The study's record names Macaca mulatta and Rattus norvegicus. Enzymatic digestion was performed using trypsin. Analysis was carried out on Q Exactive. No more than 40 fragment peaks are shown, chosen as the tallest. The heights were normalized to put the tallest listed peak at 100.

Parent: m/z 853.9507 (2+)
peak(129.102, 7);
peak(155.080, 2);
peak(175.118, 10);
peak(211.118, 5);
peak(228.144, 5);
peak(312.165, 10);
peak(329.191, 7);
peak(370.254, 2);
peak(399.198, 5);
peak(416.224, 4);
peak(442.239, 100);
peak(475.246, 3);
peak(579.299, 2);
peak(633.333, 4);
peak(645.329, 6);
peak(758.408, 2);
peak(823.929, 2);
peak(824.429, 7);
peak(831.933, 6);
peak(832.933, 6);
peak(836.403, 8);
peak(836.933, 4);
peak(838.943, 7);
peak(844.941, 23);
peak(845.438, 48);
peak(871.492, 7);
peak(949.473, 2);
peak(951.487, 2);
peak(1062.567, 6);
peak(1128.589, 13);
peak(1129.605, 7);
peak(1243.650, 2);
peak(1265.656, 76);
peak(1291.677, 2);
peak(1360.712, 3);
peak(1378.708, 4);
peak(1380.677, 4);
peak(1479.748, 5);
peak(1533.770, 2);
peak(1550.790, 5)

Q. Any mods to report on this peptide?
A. No reportable modification.

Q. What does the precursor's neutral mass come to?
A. M = (m/z − 1.00728) × 2 = 1705.887 Da.

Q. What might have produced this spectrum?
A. ARVDHGAEIITQSPGR
P(correct): 99%

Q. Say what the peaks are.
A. PG internal = 155.080; y1 = 175.118; b2-NH3 = 211.118; b2 = 228.144; y3-NH3 = 312.165; y3 = 329.191; y4-NH3 = 399.198; y4 = 416.224; b4 = 442.239; b9 2+ = 475.246; b5 = 579.299; y12 2+ = 633.333; y6 = 645.329; y7 = 758.408; b8 = 836.403; precursor-H2O 2+ = 844.941; precursor-NH3 2+ = 845.438; y8 = 871.492; b9 = 949.473; b10 = 1062.567; y11 = 1128.589; y12 = 1265.656; b12 = 1291.677; b13-H2O = 1360.712; b13 = 1378.708; y13 = 1380.677; y14 = 1479.748